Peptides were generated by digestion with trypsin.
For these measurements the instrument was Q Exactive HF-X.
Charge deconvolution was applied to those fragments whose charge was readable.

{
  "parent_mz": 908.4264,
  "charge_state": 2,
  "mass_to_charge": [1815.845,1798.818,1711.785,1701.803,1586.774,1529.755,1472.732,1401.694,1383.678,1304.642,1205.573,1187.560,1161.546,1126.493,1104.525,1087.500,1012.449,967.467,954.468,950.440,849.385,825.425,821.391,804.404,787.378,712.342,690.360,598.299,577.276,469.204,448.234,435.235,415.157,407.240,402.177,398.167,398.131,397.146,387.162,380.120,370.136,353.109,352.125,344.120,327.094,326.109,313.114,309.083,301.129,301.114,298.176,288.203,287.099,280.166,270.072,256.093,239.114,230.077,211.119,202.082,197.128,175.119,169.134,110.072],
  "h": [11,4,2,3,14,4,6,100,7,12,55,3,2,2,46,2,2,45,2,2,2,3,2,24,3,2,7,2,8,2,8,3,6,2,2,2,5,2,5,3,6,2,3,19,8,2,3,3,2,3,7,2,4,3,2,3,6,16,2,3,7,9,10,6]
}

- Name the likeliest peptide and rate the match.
  NDGGAPVTHYNIEC(cam)LR (secure)

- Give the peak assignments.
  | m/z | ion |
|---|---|
| 110.072 | imm. H |
| 169.134 | internal PV-CO |
| 175.119 | y1 |
| 197.128 | internal PV |
| 202.082 | a2 |
| 211.119 | internal TH-CO |
| 230.077 | b2 |
| 239.114 | internal TH |
| 270.072 | b3-NH3 |
| 280.166 | internal PVT-H2O |
| 287.099 | b3 |
| 288.203 | y2 |
| 298.176 | internal PVT |
| 301.114 | internal DGGA |
| 301.129 | internal HY |
| 326.109 | b4-H2O |
| 327.094 | b4-NH3 |
| 344.120 | b4 |
| 387.162 | a5 |
| 397.146 | b5-H2O |
| 398.131 | b5-NH3 |
| 402.177 | internal THY |
| 415.157 | b5 |
| 435.235 | internal PVTH |
| 448.234 | y3 |
| 577.276 | y4 |
| 598.299 | internal PVTHY |
| 690.360 | y5 |
| 712.342 | internal PVTHYN |
| 787.378 | y6-NH3 |
| 804.404 | y6 |
| 821.391 | a9 |
| 849.385 | b9 |
| 950.440 | y7-NH3 |
| 967.467 | y7 |
| 1012.449 | b10 |
| 1087.500 | y8-NH3 |
| 1104.525 | y8 |
| 1126.493 | b11 |
| 1187.560 | y9-H2O |
| 1205.573 | y9 |
| 1304.642 | y10 |
| 1383.678 | y11-H2O |
| 1401.694 | y11 |
| 1472.732 | y12 |
| 1529.755 | y13 |
| 1586.774 | y14 |
| 1701.803 | y15 |
| 1815.845 | precursor |

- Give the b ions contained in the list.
  b2, b3, b4, b5, b9, b10 and b11.

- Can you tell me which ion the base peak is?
  At m/z 1401.694: y11, corresponding to the last 11 residues (PVTHYNIECLR), charge 1+.

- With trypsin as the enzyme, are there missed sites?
  None present.

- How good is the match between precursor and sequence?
  By calculation the m/z is 908.4258, which means an error of +0.7 ppm.